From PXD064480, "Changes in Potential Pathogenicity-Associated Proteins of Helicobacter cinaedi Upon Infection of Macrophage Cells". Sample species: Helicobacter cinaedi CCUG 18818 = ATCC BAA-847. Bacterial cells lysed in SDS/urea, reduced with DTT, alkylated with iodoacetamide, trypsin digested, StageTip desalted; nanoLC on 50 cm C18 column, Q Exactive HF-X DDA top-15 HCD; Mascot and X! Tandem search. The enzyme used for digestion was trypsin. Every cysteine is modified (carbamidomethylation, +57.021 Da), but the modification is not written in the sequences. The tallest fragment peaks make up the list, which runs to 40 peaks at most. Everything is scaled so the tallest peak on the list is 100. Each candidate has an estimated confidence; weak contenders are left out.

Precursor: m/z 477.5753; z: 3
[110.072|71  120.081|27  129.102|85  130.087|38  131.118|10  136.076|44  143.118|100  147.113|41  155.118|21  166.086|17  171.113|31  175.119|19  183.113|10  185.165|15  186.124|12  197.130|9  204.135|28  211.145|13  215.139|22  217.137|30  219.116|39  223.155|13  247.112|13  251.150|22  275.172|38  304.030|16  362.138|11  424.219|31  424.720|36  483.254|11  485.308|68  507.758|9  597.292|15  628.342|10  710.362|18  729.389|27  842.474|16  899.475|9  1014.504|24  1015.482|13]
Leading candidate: AVM[Oxidation]VDYNHPLAGK, confident
Modifications: oxidation on M3; Formula: C63H99N17O19S; Precursor mass error: +1.2 ppm; Protein match: Peptidyl-prolyl cis-trans isomerase (slyD, A0AAI8MMQ7); Species: Helicobacter cinaedi; Order not shown by the fragments: A1-V2, M3-V4, Y6-H8, P9-L10
Peak labels: {"143.118": "a2", "129.102": "y1-H2O", "110.072": "immonium H", "485.308": "y5", "136.076": "immonium Y", "147.113": "y1", "219.116": "int VM[Oxidation]-CO", "275.172": "y3", "130.087": "y1-NH3", "171.113": "b2", "204.135": "y2", "1014.504": "y9", "247.112": "int VM[Oxidation]", "211.145": "int PL", "186.124": "y2-H2O", "362.138": "int M[Oxidation]VD", "899.475": "y8", "507.758": "y9++"}